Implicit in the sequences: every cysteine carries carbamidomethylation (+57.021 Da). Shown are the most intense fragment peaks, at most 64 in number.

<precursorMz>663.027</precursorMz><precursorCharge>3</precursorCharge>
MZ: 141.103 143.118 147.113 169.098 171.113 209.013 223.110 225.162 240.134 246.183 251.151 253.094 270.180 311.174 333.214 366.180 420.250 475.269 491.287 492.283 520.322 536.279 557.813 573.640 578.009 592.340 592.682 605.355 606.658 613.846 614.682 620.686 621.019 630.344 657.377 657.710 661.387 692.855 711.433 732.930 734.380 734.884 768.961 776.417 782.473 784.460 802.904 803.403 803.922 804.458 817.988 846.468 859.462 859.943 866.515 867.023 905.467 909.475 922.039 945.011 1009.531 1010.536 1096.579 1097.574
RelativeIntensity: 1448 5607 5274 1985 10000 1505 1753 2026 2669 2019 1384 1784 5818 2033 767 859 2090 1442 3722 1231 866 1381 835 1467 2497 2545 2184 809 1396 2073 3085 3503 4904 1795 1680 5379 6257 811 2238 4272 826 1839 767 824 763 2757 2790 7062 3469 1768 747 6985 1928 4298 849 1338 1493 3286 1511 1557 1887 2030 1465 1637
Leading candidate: VAVLHDKQSYGQGIASSVK 99%
Modified residues: none
Elemental formula: C87H143N25O28
Calculated monoisotopic mass: 1986.0534 Da
Explained intensity: 39%
Bond coverage: 13 of 18
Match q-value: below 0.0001
Observed mass: 1986.059 Da
Labelled peaks: {"143.118": "a2+", "147.113": "y1+", "171.113": "b2+", "246.183": "y2+", "270.180": "b3+", "333.214": "y3+", "366.180": "int. LHD", "420.250": "y4+", "491.287": "y5+", "520.322": "b5+", "661.387": "y7+", "734.380": "y14++", "802.904": "y15++", "846.468": "y9+", "859.462": "y16++", "1009.531": "y10+", "1010.536": "y10+ 13C", "1096.579": "y11+", "1097.574": "y11+ 13C"}

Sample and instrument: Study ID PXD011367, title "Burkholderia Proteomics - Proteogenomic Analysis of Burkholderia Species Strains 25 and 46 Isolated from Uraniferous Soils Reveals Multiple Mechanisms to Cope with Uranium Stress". Sample from Burkholderia sp. H5.7(2011). Two Burkholderia strains isolated from uranium-contaminated soil were grown in microcosms with or without uranyl nitrate to study how they cope with uranium stress. Cell proteomes from treated and untreated cultures at day 1, the time of maximum uranium depletion, were compared by label-free shotgun proteomics alongside genome sequencing. Conditions of this sample: strain: SRS-46; genome: SAMN08567954; material: cells; treatment: uranyl nitrate; dose: 1000 µM uranium; time: 1 day; medium: 4 M medium with 0.04% yeast extract. The proteins underwent trypsin digestion. Tandem mass spectra were obtained on Q Exactive.